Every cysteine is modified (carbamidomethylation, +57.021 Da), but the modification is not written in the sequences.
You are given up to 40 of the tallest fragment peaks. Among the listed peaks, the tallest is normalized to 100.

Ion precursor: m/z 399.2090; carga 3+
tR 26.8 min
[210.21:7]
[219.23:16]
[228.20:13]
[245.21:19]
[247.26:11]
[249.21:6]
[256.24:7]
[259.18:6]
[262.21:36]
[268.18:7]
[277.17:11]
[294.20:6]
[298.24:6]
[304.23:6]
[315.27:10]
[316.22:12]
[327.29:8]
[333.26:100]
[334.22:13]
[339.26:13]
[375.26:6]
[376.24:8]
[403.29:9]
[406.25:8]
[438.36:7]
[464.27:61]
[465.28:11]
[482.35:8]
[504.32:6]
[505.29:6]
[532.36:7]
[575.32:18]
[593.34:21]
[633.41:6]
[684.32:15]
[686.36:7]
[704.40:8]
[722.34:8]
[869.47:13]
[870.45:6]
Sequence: VKVFEEMASR (99%)
Modifications: none
Error: -1.3 ppm
Backbone bonds with an ion: 7 of 9
Protein: Glucocorticoid-induced transcript 1 protein (GLCCI1, Q86VQ1)
Taxon: Homo sapiens
Observed mass: 1194.605 Da
Stretches of unproven order: V1-K2, S9-R10
Peak assignments:
| m/z | ion |
|---|---|
| 210.21 | b2-H2O |
| 228.20 | b2 |
| 245.21 | y2-NH3 |
| 262.21 | y2 |
| 315.27 | y3-H2O |
| 316.22 | y3-NH3 |
| 327.29 | b3 |
| 333.26 | y3 |
| 464.27 | y4 |
| 465.28 | y4 iso1 |
| 575.32 | y5-H2O |
| 593.34 | y5 |
| 722.34 | y6 |
| 869.47 | y7 |
| 870.45 | y7 iso1 |

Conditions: The sample derives from Homo sapiens. Sample conditions: method: Orbitrap Fusion Lumos, label-free. Digestion enzyme: trypsin. Acquired with HCD fragmentation. MS2 resolution: low (0.5 m/z tolerance).